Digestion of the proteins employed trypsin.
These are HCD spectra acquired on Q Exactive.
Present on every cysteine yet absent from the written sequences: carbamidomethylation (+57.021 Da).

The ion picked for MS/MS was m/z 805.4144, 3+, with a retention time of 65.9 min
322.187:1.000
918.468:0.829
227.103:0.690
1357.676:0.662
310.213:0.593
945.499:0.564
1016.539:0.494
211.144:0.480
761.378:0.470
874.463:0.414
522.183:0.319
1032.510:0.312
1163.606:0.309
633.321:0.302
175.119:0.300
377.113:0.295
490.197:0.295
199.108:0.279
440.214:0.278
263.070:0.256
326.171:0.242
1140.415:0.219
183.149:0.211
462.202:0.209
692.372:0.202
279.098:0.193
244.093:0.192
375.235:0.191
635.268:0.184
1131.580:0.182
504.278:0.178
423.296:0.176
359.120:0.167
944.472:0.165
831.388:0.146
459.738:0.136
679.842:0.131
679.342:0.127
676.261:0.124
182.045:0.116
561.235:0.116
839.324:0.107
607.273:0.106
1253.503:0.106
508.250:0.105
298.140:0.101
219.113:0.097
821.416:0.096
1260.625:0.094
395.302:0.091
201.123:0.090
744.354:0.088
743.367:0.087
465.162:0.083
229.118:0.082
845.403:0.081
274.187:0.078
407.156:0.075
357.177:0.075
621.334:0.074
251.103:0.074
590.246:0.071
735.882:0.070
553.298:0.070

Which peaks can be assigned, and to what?
175.119 is y1 +R | 322.187 is y2 +F | 219.113 is y3 2+ +D | 508.250 is y4 +A | 621.334 is y5 +L | 692.372 is y6 +A | 821.416 is y7 +E | 918.468 is y8 +P | 459.738 is y8 2+ | 1032.510 is y9 +N | 1131.580 is y10 +V | 1260.625 is y11 +E | 1357.676 is y12 +P | 679.342 is y12 2+ | 735.882 is y13 2+ +I | 279.098 is b2 +YD | 407.156 is b3 +Q | 522.183 is b4 +D | 635.268 is b5 +I | 845.403 is b7 +PL | 944.472 is b8 +V | 251.103 is a2 | 607.273 is a5 | 298.140 is int. PEA | 310.213 is int. PLV | 326.171 is int. DIP | 357.177 is int. QDI | 359.120 is int. DQD | 423.296 is int. IPLV | 440.214 is int. PEVN | 679.842 is y12 2+ iso1

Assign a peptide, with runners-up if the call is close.
#1 YDQDIPLVIPEVNPEALADFR (prob. 0.99)
Another precursor seems to contribute: DM[Oxidation]NIADYDADLFAAIQEETVR (3+), giving 263.070 is b2 | 274.187 is y2 | 375.235 is y3 | 377.113 is b3 | 490.197 is b4 | 504.278 is y4 | 561.235 is b5 | 633.321 is y5 | 676.261 is b6 | 761.378 is y6 | 839.324 is b7 | 874.463 is y7 | 945.499 is y8 | 1016.539 is y9 | 1140.415 is b10 | 1163.606 is y10 | 1253.503 is b11